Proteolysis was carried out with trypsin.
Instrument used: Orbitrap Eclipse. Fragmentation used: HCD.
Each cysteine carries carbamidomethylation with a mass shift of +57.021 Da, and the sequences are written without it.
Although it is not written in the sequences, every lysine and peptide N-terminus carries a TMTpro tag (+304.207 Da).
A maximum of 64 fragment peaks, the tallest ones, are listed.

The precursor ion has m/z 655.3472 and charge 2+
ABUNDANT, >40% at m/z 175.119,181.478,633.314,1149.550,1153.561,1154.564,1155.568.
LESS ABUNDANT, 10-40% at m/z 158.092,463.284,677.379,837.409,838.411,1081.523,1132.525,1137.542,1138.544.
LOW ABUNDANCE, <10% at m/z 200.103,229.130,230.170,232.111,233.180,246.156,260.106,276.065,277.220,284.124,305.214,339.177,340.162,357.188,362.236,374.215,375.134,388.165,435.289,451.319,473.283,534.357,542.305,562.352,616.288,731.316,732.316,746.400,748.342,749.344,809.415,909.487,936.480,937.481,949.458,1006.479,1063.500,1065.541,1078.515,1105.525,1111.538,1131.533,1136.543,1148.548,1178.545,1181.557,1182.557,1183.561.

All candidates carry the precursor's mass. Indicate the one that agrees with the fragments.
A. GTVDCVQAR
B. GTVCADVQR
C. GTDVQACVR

Answer A: GTVDCVQAR. Counting the matched b and y ions gives 12 for A, 5 for B and 5 for C.

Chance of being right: 99%
Peak identities: [(158.092, "y1-17"), (175.119, "y1"), (229.130, "y2-17"), (246.156, "y2"), (305.214, "cleaved tag"), (357.188, "y3-17"), (362.236, "b1"), (374.215, "y3"), (375.134, "int VDC"), (388.165, "int CVQ"), (435.289, "a2"), (463.284, "b2"), (473.283, "y4"), (534.357, "a3"), (562.352, "b3"), (616.288, "y5-17"), (633.314, "y5"), (677.379, "b4"), (731.316, "y6-17"), (748.342, "y6"), (809.415, "a5"), (837.409, "b5"), (936.480, "b6")]